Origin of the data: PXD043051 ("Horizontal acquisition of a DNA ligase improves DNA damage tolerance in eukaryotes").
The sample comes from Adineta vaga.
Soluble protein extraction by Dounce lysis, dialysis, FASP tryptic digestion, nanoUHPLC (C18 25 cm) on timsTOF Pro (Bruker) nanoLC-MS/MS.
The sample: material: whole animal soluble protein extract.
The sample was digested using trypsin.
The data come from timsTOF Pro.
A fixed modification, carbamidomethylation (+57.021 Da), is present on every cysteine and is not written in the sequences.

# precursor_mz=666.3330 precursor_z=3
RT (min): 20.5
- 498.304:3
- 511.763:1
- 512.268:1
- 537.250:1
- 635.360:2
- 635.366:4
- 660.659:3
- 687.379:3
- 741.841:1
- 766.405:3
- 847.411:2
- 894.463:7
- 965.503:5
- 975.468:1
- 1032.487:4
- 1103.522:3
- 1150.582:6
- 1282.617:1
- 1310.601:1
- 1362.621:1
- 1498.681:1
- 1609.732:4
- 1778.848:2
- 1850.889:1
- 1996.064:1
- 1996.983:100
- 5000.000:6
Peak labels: prec (1996.983); b_7 (894.463); b_10 (1150.582); b_8 (965.503); b_14 (1609.732); y_10 (1032.487); y_11 (1103.522); prec-NH3+++ (660.659); y_7 (687.379); b_6 (766.405); b_4 (498.304); y_8 (847.411); b_5 (635.360); b_11 (1310.601); a_11 (1282.617); b_9++ M+1 (512.268); y_14-NH3++ (741.841); y_13 (1362.621); b_9++ (511.763); b_17 (1850.889); y_9 (975.468)
Proposed peptide: REIVHMQAGQCGNQIGAK (confidence 99%)
Modified residues: only the fixed ones
Chemical formula: C81H137N29O26S2
Error: +2.0 ppm
Share of listed intensity explained: 91%
Bond coverage: 10 of 17
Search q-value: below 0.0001
Measured neutral mass: 1995.977 Da
Order not fixed by the main ion series: R1-V4, G12-Q14, I15-A17